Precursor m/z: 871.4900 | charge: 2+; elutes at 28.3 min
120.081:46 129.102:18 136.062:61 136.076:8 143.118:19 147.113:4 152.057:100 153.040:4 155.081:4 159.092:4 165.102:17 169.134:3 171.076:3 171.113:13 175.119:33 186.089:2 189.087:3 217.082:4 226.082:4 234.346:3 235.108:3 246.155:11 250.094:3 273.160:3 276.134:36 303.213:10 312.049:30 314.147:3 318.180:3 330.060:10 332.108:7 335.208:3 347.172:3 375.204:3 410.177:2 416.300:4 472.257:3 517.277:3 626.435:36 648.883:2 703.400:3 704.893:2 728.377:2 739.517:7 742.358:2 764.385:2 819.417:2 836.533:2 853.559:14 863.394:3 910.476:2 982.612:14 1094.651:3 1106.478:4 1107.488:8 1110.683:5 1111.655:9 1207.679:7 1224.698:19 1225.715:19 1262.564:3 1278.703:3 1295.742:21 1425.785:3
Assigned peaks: 120.081 is immonium F; 626.435 is y5+; 175.119 is y1+; 1295.742 is y11+; 143.118 is a2+; 1224.698 is y10+; 982.612 is y8+; 853.559 is y7+; 171.113 is b2+; 303.213 is y2+; 1207.679 is y10-NH3+; 739.517 is y6+; 416.300 is y3+; 375.204 is VFQ internal; 318.180 is b3+; 1278.703 is y11-NH3+; 517.277 is b5+; 314.147 is QAN internal; 347.172 is FQA internal; 703.400 is y12-H2O++; 742.358 is b7-NH3+; 836.533 is y7-NH3+
Assignment: AVFQANQENLPILKR at M+1 90%
Monoisotopic mass: 1739.9683 Da | Bond coverage: 11 of 14

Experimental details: Sampled organism(s): Homo sapiens. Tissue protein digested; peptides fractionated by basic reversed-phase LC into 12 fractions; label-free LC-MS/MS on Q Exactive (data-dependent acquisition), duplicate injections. Conditions of this sample: material: lung tissue; clinical group: lung squamous cell carcinoma tumor; method: label-free LC-MS/MS, Q Exactive, basic reversed-phase fractionation; fraction: bRPLC fraction 05. The digesting enzyme was trypsin. Ions fragmented via HCD.